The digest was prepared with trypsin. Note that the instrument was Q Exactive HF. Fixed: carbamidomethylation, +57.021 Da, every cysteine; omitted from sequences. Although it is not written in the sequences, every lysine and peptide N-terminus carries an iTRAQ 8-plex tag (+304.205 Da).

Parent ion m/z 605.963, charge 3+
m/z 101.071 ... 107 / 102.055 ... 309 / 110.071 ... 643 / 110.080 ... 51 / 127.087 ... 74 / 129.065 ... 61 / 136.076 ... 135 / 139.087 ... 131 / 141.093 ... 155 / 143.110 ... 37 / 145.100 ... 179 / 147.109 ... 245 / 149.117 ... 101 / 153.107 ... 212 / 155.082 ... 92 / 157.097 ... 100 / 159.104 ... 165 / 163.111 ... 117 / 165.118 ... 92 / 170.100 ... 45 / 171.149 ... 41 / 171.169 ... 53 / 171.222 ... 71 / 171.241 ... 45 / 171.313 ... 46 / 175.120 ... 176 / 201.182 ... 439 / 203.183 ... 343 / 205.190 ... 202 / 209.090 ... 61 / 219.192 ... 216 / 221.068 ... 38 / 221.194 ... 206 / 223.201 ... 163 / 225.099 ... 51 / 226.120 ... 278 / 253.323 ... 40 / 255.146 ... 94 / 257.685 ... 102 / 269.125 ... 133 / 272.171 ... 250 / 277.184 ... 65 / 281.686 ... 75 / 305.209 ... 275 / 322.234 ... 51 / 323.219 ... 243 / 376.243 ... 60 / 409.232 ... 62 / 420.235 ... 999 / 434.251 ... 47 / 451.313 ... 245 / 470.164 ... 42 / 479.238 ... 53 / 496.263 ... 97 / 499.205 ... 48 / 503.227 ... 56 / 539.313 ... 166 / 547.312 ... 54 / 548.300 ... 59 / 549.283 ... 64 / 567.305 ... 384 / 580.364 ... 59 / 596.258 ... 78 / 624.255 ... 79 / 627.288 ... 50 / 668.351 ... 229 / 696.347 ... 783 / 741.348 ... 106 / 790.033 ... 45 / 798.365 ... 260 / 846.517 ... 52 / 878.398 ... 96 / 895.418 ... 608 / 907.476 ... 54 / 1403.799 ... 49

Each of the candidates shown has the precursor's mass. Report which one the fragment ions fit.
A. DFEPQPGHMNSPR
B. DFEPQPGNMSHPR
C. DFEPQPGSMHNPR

B fits best.

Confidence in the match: 0.99
Matched peaks: 175.120 is y1, 272.171 is y2, 409.232 is y3, 496.263 is y4, 741.348 is y6, 798.365 is y7, 895.418 is y8, 420.235 is b1, 567.305 is b2, 696.347 is b3, 255.146 is y2-NH3, 479.238 is y4-NH3, 878.398 is y8-NH3, 539.313 is a2, 668.351 is a3, 127.087 is int. PG-CO, 155.082 is int. PG, 225.099 is int. SH, 226.120 is int. PQ, 269.125 is int. PGN, 624.255 is int. PGNMSH, 101.071 is immonium Q, 102.055 is immonium E, 110.071 is immonium H